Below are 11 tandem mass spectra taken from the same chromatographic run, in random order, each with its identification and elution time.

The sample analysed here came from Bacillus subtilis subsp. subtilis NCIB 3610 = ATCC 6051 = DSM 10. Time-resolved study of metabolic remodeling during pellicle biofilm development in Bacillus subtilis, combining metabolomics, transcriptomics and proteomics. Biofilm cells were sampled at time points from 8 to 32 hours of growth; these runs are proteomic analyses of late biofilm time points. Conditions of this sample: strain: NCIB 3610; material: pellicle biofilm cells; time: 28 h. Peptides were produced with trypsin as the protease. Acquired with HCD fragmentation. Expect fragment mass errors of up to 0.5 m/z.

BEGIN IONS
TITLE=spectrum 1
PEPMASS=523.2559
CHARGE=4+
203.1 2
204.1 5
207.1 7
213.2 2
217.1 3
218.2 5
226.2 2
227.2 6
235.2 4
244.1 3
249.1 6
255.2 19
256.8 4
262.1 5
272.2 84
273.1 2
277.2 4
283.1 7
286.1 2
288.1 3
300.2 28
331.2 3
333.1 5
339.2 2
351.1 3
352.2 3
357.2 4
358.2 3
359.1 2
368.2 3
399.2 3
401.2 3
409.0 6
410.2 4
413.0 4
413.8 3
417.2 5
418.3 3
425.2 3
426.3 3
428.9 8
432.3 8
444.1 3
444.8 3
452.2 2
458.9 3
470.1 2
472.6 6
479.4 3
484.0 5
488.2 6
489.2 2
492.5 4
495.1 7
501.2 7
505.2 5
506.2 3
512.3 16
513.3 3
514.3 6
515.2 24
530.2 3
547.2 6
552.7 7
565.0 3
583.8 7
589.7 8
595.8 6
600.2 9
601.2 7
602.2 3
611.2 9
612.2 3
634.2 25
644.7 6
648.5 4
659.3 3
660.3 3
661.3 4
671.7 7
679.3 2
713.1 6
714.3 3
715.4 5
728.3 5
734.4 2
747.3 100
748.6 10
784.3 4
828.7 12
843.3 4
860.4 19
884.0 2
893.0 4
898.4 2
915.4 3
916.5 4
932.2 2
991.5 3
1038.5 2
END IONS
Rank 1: ASFEC[Carbamidomethyl]AEEKADQLVSHLR (almost certain, 99%)
Ions assigned: 425.2: y3 | 512.3: y4 | 513.3: y4 isotope | 748.6: y13 2+ | 828.7: y14 2+ | 1038.5: y9
Retention time: 43.5 min

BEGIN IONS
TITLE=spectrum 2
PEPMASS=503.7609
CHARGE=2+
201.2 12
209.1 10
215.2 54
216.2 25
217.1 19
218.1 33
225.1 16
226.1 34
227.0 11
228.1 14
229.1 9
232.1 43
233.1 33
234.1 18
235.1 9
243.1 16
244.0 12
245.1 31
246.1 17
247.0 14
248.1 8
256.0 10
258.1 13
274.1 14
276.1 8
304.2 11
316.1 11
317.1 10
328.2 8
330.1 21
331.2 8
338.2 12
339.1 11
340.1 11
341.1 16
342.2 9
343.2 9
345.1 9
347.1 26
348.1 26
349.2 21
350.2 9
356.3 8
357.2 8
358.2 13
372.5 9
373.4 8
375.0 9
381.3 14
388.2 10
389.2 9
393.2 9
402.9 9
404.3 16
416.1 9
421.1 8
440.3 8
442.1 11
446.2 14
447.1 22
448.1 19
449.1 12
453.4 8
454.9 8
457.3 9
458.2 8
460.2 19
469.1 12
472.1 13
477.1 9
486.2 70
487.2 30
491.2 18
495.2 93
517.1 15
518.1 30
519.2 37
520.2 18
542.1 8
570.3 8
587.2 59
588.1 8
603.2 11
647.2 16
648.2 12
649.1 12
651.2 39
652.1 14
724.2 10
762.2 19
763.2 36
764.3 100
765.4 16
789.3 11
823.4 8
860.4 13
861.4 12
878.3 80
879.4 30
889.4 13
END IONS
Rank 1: KNIC[Carbamidomethyl]SWAK (almost certain, 99%)
Ions assigned: 215.2: a2 | 218.1: y2 | 225.1: b2-H2O | 226.1: b2-NH3 | 243.1: b2 | 328.2: a3 | 338.2: b3-H2O | 356.3: b3 | 404.3: y3 | 491.2: y4 | 603.2: b5 | 651.2: y5 | 652.1: y5 isotope | 764.3: y6 | 765.4: y6 isotope | 789.3: b6 | 860.4: b7 | 878.3: y7 | 879.4: y7 isotope
Retention time: 21.5 min

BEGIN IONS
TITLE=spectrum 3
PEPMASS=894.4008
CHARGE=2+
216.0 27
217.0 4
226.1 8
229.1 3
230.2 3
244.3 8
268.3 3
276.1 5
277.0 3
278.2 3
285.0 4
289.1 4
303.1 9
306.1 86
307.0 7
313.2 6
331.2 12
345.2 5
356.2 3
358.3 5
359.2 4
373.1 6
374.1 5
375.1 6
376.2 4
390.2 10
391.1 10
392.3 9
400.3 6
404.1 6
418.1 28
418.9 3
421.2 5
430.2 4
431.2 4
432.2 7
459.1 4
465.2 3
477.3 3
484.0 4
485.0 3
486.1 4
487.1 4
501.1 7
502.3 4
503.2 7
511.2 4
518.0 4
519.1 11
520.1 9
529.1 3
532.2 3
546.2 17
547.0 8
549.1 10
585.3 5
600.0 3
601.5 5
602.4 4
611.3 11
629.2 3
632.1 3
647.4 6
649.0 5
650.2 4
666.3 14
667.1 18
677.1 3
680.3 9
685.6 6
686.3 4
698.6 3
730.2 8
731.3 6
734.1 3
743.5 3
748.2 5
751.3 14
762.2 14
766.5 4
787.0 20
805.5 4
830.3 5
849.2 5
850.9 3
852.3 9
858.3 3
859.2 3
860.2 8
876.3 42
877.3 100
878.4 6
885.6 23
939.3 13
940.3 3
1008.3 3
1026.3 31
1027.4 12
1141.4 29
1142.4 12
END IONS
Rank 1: SKSDKTDSSTAMQDMR (almost certain, 99%)
Ions assigned: 216.0: b2 | 285.0: b3-H2O | 303.1: b3 | 306.1: y2 | 390.2: a4 | 404.1: y3-NH3 | 418.1: b4 | 418.9: b4 isotope | 421.2: y3 | 529.1: b5-NH3 | 532.2: y4-NH3 | 546.2: b5 | 547.0: b5 isotope | 549.1: y4 | 629.2: b6-H2O | 647.4: b6 | 680.3: y5 | 751.3: y6 | 762.2: b7 | 787.0: y14 2+ | 849.2: b8 | 852.3: y7 | 885.6: precursor-H2O 2+ | 939.3: y8 | 940.3: y8 isotope | 1008.3: y9-H2O | 1026.3: y9 | 1027.4: y9 isotope | 1141.4: y10 | 1142.4: y10 isotope
Retention time: 18.7 min

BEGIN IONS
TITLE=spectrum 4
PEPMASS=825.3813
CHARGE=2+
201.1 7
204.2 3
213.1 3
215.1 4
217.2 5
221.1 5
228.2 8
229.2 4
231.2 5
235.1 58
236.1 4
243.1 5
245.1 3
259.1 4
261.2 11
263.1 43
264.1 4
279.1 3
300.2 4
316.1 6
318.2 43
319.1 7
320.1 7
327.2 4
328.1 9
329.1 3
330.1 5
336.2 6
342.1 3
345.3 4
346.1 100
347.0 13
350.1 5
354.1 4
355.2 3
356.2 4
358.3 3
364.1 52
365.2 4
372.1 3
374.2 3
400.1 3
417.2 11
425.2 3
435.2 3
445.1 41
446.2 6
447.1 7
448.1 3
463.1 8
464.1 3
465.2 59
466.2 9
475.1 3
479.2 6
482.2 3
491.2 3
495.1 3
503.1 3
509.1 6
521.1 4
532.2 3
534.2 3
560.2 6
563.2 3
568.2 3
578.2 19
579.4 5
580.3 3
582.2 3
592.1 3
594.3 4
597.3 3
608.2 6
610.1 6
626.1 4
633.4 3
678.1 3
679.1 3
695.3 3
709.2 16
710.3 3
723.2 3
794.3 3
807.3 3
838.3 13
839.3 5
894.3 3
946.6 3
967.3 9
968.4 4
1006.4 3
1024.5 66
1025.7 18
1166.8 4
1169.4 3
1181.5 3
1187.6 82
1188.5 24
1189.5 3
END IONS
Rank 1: DFTVYGEEMIFGGGK (almost certain, 99%)
Ions assigned: 204.2: y2 | 235.1: a2 | 243.1: y3-H2O | 245.1: b2-H2O | 261.2: y3 | 263.1: b2 | 318.2: y4 | 336.2: a3 | 346.1: b3-H2O | 364.1: b3 | 365.2: b3 isotope | 435.2: a4 | 445.1: b4-H2O | 446.2: b4-H2O isotope | 463.1: b4 | 464.1: b4 isotope | 465.2: y5 | 466.2: y5 isotope | 578.2: y6 | 579.4: y6 isotope | 608.2: b5-H2O | 709.2: y7 | 710.3: y7 isotope | 794.3: b7-H2O | 838.3: y8 | 839.3: y8 isotope | 967.3: y9 | 968.4: y9 isotope | 1006.4: y10-H2O | 1024.5: y10 | 1025.7: y10 isotope | 1187.6: y11 | 1188.5: y11 isotope
Retention time: 54.8 min

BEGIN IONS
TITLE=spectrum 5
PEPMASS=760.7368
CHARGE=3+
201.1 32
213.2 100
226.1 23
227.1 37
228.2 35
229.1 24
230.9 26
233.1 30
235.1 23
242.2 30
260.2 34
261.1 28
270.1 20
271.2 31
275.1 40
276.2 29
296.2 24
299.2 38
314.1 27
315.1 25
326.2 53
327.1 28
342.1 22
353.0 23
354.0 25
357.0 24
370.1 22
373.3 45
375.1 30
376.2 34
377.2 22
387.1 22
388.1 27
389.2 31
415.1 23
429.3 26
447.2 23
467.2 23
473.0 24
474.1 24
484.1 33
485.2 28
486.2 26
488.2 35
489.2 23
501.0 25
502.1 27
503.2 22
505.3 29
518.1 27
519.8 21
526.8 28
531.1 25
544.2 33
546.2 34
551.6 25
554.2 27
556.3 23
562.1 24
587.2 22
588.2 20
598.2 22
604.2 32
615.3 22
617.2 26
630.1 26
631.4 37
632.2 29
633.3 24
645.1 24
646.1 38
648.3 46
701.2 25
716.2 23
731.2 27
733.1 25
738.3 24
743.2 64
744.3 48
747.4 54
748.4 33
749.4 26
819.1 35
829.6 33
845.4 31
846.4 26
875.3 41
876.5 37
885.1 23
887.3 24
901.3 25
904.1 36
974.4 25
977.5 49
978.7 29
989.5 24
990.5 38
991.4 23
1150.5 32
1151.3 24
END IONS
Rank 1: VLLFDGVC[Carbamidomethyl]NLC[Carbamidomethyl]NGAVQFIIK (almost certain, 99%)
Ions assigned: 213.2: b2 | 260.2: y2 | 326.2: b3 | 373.3: y3 | 646.1: b11 2+ | 648.3: y5 | 747.4: y6 | 748.4: y6 isotope | 989.5: y9
Retention time: 65.2 min

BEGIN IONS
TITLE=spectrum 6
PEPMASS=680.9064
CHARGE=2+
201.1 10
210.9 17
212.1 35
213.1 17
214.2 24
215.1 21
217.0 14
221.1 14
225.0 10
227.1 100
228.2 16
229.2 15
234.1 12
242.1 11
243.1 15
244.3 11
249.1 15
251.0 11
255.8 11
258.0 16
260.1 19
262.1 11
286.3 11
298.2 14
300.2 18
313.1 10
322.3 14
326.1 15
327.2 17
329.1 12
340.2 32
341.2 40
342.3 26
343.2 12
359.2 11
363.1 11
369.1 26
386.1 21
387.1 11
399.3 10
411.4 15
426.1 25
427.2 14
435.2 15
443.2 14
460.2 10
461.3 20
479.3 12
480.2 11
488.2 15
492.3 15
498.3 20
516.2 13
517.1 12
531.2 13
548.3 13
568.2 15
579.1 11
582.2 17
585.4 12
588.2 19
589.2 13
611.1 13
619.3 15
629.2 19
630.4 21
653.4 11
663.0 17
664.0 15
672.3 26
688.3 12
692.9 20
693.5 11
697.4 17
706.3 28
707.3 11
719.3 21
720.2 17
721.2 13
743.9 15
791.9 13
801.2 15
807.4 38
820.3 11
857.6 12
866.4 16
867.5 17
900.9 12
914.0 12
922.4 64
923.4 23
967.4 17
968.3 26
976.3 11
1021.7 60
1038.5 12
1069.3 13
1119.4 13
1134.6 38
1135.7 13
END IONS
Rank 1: LLLVDGMALLFR (almost certain, 99%)
Ions assigned: 227.1: b2 | 340.2: b3 | 435.2: y3 | 548.3: y4 | 807.4: y7 | 922.4: y8 | 923.4: y8 isotope | 1021.7: y9 | 1134.6: y10 | 1135.7: y10 isotope
Retention time: 69.8 min

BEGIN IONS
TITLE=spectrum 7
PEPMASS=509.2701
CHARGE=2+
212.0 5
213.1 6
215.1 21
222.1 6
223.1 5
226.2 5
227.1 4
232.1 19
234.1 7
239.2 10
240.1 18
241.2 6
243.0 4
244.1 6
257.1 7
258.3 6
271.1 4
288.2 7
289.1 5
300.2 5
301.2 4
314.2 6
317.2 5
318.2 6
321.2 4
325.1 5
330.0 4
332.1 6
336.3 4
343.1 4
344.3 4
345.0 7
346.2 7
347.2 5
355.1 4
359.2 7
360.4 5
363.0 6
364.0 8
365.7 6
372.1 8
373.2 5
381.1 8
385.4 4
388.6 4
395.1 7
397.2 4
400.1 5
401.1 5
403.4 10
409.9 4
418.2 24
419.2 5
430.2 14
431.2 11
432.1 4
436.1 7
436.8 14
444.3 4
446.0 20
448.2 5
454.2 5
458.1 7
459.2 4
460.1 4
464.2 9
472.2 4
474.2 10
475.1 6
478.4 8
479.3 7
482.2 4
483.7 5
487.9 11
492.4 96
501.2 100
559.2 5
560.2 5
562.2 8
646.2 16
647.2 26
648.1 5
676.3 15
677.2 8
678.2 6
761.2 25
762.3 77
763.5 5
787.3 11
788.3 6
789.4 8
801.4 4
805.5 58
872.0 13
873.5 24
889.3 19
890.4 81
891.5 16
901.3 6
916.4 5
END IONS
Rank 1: KQDSEAAIR (almost certain, 99%)
Ions assigned: 239.2: b2-H2O | 240.1: b2-NH3 | 257.1: b2 | 288.2: y2 | 355.1: b3-NH3 | 359.2: y3 | 372.1: b3 | 430.2: y4 | 501.2: precursor-NH3 2+ | 559.2: y5 | 646.2: y6 | 761.2: y7 | 889.3: y8
Retention time: 16.4 min

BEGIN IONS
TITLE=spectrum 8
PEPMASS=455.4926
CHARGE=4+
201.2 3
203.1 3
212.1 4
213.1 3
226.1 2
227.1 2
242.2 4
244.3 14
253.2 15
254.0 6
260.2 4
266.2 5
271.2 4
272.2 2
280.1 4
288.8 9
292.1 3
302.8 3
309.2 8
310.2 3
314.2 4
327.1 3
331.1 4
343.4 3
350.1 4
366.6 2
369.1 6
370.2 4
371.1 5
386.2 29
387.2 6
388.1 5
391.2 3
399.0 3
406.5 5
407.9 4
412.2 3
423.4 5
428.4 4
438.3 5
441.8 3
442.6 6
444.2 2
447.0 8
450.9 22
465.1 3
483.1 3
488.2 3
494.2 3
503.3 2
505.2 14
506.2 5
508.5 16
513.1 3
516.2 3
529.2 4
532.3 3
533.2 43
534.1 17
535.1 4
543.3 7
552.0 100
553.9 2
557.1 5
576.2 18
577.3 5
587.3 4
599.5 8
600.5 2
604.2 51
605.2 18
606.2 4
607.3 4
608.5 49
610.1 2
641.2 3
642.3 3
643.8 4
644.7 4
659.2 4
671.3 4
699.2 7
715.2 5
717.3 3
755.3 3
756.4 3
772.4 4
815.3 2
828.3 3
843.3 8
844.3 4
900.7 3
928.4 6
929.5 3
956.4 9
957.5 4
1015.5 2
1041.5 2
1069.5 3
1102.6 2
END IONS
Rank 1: NRDFALSDQIRDQLK (almost certain, 99%)
Ions assigned: 253.2: b2-H2O | 260.2: y2 | 271.2: b2 | 386.2: b3 | 387.2: b3 isotope | 503.3: y4 | 505.2: a4 | 508.5: y8 2+ | 533.2: b4 | 534.1: b4 isotope | 552.0: y9 2+ | 576.2: a5 | 599.5: y10-H2O 2+ | 604.2: b5 | 605.2: b5 isotope | 608.5: y10 2+ | 772.4: y6 | 1015.5: y8 | 1102.6: y9
Retention time: 35.3 min

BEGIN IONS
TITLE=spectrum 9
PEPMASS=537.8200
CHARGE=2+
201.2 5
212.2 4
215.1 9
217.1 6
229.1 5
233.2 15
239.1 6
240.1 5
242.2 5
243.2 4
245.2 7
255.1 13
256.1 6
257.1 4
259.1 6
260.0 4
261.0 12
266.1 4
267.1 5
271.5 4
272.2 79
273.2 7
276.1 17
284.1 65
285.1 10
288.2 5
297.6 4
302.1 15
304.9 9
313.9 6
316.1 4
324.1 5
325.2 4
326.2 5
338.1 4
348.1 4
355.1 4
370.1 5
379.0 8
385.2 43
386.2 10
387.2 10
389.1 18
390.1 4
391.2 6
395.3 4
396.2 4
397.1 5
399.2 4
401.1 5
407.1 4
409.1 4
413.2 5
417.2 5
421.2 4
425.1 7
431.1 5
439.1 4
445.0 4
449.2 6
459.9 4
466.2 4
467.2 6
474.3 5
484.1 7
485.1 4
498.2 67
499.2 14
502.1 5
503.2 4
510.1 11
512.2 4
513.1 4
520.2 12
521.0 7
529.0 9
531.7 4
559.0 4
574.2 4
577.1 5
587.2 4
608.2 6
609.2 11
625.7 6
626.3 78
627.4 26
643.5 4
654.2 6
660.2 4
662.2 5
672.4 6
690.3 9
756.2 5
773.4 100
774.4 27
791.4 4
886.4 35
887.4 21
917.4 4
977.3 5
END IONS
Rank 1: STLFQLIPR (almost certain, 99%)
Ions assigned: 255.1: y2-NH3 | 272.2: y2 | 284.1: b3-H2O | 302.1: b3 | 385.2: y3 | 386.2: y3 isotope | 387.2: y6 2+ | 449.2: b4 | 498.2: y4 | 499.2: y4 isotope | 529.0: precursor-H2O 2+ | 626.3: y5 | 627.4: y5 isotope | 672.4: b6-H2O | 690.3: b6 | 773.4: y6 | 774.4: y6 isotope | 886.4: y7 | 887.4: y7 isotope
Retention time: 52.7 min

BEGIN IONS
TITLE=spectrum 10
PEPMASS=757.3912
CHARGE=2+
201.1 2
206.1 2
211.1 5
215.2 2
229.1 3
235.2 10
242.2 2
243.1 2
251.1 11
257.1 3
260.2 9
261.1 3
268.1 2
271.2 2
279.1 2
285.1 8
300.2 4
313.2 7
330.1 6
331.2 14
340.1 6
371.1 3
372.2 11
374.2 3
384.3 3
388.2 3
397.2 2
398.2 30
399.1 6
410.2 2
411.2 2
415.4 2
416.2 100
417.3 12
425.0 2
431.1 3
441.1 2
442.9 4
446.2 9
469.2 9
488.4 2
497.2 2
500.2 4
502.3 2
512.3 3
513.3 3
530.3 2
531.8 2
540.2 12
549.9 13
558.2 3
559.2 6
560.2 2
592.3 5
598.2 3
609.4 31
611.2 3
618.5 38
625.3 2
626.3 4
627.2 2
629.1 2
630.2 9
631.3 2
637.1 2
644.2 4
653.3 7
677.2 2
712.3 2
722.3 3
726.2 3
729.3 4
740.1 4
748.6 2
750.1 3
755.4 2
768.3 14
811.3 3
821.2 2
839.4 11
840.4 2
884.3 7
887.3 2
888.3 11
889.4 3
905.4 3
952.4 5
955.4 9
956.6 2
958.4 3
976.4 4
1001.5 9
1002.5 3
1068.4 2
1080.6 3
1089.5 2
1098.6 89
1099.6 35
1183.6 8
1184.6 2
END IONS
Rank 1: MFHPIEEALDALK (almost certain, 99%)
Ions assigned: 243.1: y2-NH3 | 251.1: a2 | 260.2: y2 | 279.1: b2 | 313.2: y3-H2O | 331.2: y3 | 388.2: a3 | 398.2: b3-H2O | 399.1: b3-H2O isotope | 416.2: b3 | 417.3: b3 isotope | 446.2: y4 | 469.2: b8-H2O 2+ | 549.9: y10 2+ | 559.2: y5 | 560.2: y5 isotope | 598.2: a5 | 609.4: y11-H2O 2+ | 618.5: y11 2+ | 626.3: b5 | 630.2: y6 | 631.3: y6 isotope | 755.4: b6 | 884.3: b7 | 888.3: y8 | 889.4: y8 isotope | 955.4: b8 | 956.6: b8 isotope | 1001.5: y9 | 1002.5: y9 isotope | 1068.4: b9 | 1080.6: y10-H2O | 1098.6: y10 | 1099.6: y10 isotope | 1183.6: b10 | 1184.6: b10 isotope
Retention time: 52.1 min

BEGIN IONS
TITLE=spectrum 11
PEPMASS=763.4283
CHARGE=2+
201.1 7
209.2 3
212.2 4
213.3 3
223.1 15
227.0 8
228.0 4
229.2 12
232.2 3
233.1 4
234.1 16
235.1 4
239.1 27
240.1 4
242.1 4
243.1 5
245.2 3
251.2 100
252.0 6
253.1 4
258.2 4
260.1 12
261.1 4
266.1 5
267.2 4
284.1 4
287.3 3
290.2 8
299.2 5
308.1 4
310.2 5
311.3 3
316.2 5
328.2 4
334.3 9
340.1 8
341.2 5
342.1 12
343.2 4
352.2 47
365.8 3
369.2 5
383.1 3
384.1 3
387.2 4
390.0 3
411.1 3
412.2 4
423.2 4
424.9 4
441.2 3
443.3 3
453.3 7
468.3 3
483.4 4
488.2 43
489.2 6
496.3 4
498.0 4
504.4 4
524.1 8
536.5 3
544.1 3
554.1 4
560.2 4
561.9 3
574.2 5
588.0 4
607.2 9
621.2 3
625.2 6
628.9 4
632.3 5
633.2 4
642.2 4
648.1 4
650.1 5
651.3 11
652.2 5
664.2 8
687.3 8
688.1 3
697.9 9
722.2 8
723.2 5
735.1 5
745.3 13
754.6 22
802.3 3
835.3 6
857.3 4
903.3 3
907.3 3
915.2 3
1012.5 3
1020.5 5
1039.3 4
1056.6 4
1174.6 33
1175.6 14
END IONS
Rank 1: IHTPELIAYPMLK (almost certain, 99%)
Ions assigned: 223.1: a2 | 233.1: b2-H2O | 234.1: b2-NH3 | 242.1: y2-H2O | 243.1: y2-NH3 | 251.2: b2 | 260.1: y2 | 334.3: b3-H2O | 352.2: b3 | 488.2: y4 | 489.2: y4 isotope | 560.2: b5-H2O | 651.3: y5 | 652.2: y5 isotope | 697.9: y12-H2O 2+ | 722.2: y6 | 754.6: precursor-H2O 2+ | 857.3: b8-H2O | 1020.5: b9-H2O | 1174.6: y10 | 1175.6: y10 isotope
Retention time: 46.6 min